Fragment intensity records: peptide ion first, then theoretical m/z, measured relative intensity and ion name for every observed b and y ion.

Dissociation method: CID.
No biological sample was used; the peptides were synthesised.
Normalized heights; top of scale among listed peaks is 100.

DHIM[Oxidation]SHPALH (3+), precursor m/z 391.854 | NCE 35
127.050:1 b2^2+,
135.084:1 y2^2+,
156.077:34 y1,
183.592:2 b3^2+,
219.129:31 y4^2+,
253.093:30 b2,
257.110:1 b4^2+,
269.161:8 y2,
300.626:2 b5^2+,
331.174:10 y6^2+,
340.198:26 y3,
369.155:18 b6^2+,
404.692:15 y7^2+,
437.251:51 y4,
453.200:29 b8^2+,
461.234:100 y8^2+,
509.742:20 b9^2+,
513.213:6 b4,
574.310:3 y5,
600.245:3 b5,
661.342:4 y6,
737.304:3 b6,
808.377:1 y7,
834.356:1 b7,
905.393:1 b8,
921.461:1 y8

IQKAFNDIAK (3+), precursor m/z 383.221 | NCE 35
147.113:9 y1,
166.121:1 y3^2+,
218.150:8 y2,
221.145:1 b4^2+,
223.634:1 y4^2+,
242.150:20 b2,
280.656:13 y5^2+,
294.679:5 b5^2+,
331.234:25 y3,
351.700:4 b6^2+,
354.190:3 y6^2+,
370.245:2 b3,
389.708:1 y7^2+,
409.214:15 b7^2+,
441.282:2 b4,
446.261:21 y4,
453.756:100 y8^2+,
465.756:4 b8^2+,
501.274:7 b9^2+,
517.785:68 y9^2+,
560.304:12 y5,
588.350:3 b5,
702.393:1 b6,
707.372:5 y6,
778.409:14 y7,
817.420:3 b7,
906.504:1 y8,
930.504:1 b8

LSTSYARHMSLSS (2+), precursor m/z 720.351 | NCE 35
302.171:1 b3,
306.166:1 y3,
331.152:1 y6^2+,
389.203:1 b4,
390.206:1 b7^2+,
393.198:2 y4,
409.203:1 y7^2+,
444.721:4 y8^2+,
458.735:10 b8^2+,
524.238:25 y5,
524.256:25 b9^2+,
526.253:2 y9^2+,
552.266:3 b5,
567.772:54 b10^2+,
569.769:8 y10^2+,
620.293:18 y11^2+,
623.304:3 b6,
624.314:44 b11^2+,
661.297:7 y6,
663.809:16 y12^2+,
667.830:100 b12^2+,
779.405:13 b7,
817.398:9 y7,
888.436:17 y8,
916.464:18 b8,
1047.504:26 b9,
1051.499:8 y9,
1134.536:5 b10,
1138.531:7 y10,
1239.579:3 y11,
1247.620:2 b11,
1326.611:1 y12

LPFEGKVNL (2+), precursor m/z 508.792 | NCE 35
211.144:5 b2,
237.158:1 y4^2+,
246.145:2 y2,
330.190:1 y6^2+,
345.213:1 y3,
358.213:3 b3,
386.224:1 b7^2+,
403.724:11 y7^2+,
443.245:35 b8^2+,
452.250:100 y8^2+,
473.308:2 y4,
487.255:7 b4,
530.330:11 y5,
544.277:1 b5,
659.372:10 y6,
672.372:1 b6,
771.440:4 b7,
806.441:20 y7,
885.483:6 b8,
903.493:4 y8

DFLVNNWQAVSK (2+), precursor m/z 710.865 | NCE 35
234.145:19 y2,
263.103:18 b2,
333.213:7 y3,
376.187:43 b3,
404.250:17 y4,
475.255:28 b4,
523.275:3 y9^2+,
532.309:15 y5,
579.817:33 y10^2+,
589.298:6 b5,
653.351:2 y11^2+,
703.341:8 b6,
718.388:10 y6,
832.431:10 y7,
889.420:6 b7,
946.474:100 y8,
1017.479:7 b8,
1045.542:33 y9,
1088.516:7 b9,
1158.627:6 y10,
1187.584:35 b10,
1274.616:6 b11

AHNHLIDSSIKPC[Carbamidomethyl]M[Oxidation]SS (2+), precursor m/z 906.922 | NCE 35
323.146:3 b3,
340.117:1 y3,
460.205:4 b4,
463.210:1 y8^2+,
488.236:2 b9^2+,
500.148:7 y4,
506.726:1 y9^2+,
573.289:18 b5,
597.201:74 y5,
608.825:1 b11^2+,
657.352:2 b12^2+,
677.323:1 y12^2+,
686.373:36 b6,
725.296:36 y6,
737.367:4 b13^2+,
745.853:2 y13^2+,
801.400:65 b7,
802.874:28 y14^2+,
810.885:5 b14^2+,
838.380:10 y7,
854.401:11 b15^2+,
871.403:10 y15^2+,
888.432:54 b8,
925.412:8 y8,
975.464:6 b9,
1012.444:54 y9,
1088.548:32 b10,
1127.471:28 y10,
1216.643:100 b11,
1240.555:29 y11,
1313.696:1 b12,
1353.639:11 y12,
1473.727:1 b13,
1490.698:16 y13,
1604.741:8 y14

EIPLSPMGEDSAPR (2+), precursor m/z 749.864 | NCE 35
243.134:1 b2,
272.172:1 y2,
340.187:1 b3,
343.209:1 y3,
366.170:1 y7^2+,
430.241:1 y4,
431.690:1 y8^2+,
453.271:1 b4,
480.216:1 y9^2+,
523.732:2 y10^2+,
540.303:4 b5,
545.268:1 y5,
580.274:1 y11^2+,
628.801:100 y12^2+,
637.356:1 b6,
674.310:1 y6,
685.343:1 y13^2+,
731.332:6 y7,
768.396:1 b7,
825.417:1 b8,
862.372:1 y8,
954.460:1 b9,
959.425:20 y9,
1046.457:6 y10,
1069.487:1 b10,
1156.519:1 b11,
1159.541:1 y11,
1227.556:1 b12,
1256.594:3 y12,
1369.678:1 y13

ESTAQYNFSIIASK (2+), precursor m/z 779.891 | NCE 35
234.145:3 y2,
305.182:21 y3,
318.130:1 b3,
383.229:1 y7^2+,
389.167:5 b4,
418.266:29 y4,
440.250:2 y8^2+,
517.225:10 b5,
531.350:10 y5,
585.811:10 y10^2+,
618.382:25 y6,
621.330:9 y11^2+,
671.854:31 y12^2+,
680.289:14 b6,
715.370:6 y13^2+,
765.451:29 y7,
794.332:4 b7,
879.493:53 y8,
941.400:7 b8,
1028.432:5 b9,
1042.557:100 y9,
1141.516:5 b10,
1170.615:48 y10,
1241.652:11 y11,
1254.600:10 b11,
1325.637:7 b12,
1342.700:1 y12,
1412.669:2 b13,
1429.732:1 y13

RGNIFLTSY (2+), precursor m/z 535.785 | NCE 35
182.081:35 y1,
214.130:1 b2,
221.132:1 b4^2+,
269.113:62 y2,
294.666:1 b5^2+,
328.173:1 b3,
351.208:2 b6^2+,
370.161:45 y3,
401.732:8 b7^2+,
441.257:23 b4,
445.248:11 b8^2+,
483.245:17 y4,
588.325:22 b5,
630.313:19 y5,
701.409:82 b6,
743.397:1 y6,
802.457:100 b7,
857.440:1 y7,
889.489:64 b8,
914.462:1 y8

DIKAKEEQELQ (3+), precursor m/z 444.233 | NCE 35
147.076:19 y1,
179.110:1 b3^2+,
229.118:7 b2,
260.160:3 y2,
278.676:1 b5^2+,
343.198:1 b6^2+,
357.213:2 b3,
389.203:2 y3,
407.719:2 b7^2+,
428.250:4 b4,
471.748:4 b8^2+,
517.262:1 y4,
536.269:25 b9^2+,
551.791:17 y9^2+,
556.345:1 b5,
592.812:100 b10^2+,
608.333:1 y10^2+,
646.304:1 y5,
685.388:1 b6,
775.347:1 y6,
814.430:1 b7,
903.442:1 y7,
942.489:1 b8,
1071.532:1 b9

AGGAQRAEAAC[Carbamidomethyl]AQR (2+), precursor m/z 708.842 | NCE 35
257.124:4 b4,
303.178:6 y2,
371.186:1 b8^2+,
374.215:11 y3,
385.183:5 b5,
403.185:1 y7^2+,
406.704:2 b9^2+,
442.223:2 b10^2+,
516.754:5 y9^2+,
522.238:6 b11^2+,
534.245:20 y4,
541.284:25 b6,
557.757:2 b12^2+,
580.783:3 y10^2+,
605.282:28 y5,
612.321:11 b7,
616.302:7 y11^2+,
621.786:2 b13^2+,
644.812:13 y12^2+,
673.323:2 y13^2+,
676.320:100 y6,
741.364:75 b8,
805.362:38 y7,
812.401:22 b9,
876.399:75 y8,
883.438:42 b10,
1032.500:1 y9,
1043.469:21 b11,
1114.506:25 b12,
1242.564:38 b13

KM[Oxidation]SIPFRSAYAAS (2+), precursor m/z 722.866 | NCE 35
248.124:1 y3,
276.138:3 b2,
363.170:1 b3,
363.182:1 y7^2+,
411.187:1 y4,
476.254:7 b4,
482.225:1 y5,
482.258:1 b8^2+,
485.243:1 y9^2+,
517.776:2 b9^2+,
541.785:2 y10^2+,
569.257:2 y6,
573.307:1 b5,
585.301:4 y11^2+,
599.308:13 b10^2+,
634.826:33 b11^2+,
658.819:1 y12^2+,
670.345:100 b12^2+,
872.426:1 y8,
876.476:2 b7,
963.508:1 b8,
969.479:62 y9,
1034.545:4 b9,
1082.563:4 y10,
1169.595:14 y11,
1197.609:2 b10,
1268.646:2 b11,
1316.630:14 y12

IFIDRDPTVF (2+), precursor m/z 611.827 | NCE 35
261.160:13 b2,
265.155:8 y2,
323.190:1 b5^2+,
366.202:1 y3,
374.244:2 b3,
425.209:1 y7^2+,
429.229:1 b7^2+,
479.753:10 b8^2+,
481.751:4 y8^2+,
489.271:2 b4,
529.287:100 b9^2+,
555.285:2 y9^2+,
578.282:2 y5,
645.372:6 b5,
734.383:3 y6,
760.399:14 b6,
849.410:11 y7,
857.452:2 b7,
958.499:21 b8,
962.494:29 y8,
1057.568:17 b9,
1109.563:1 y9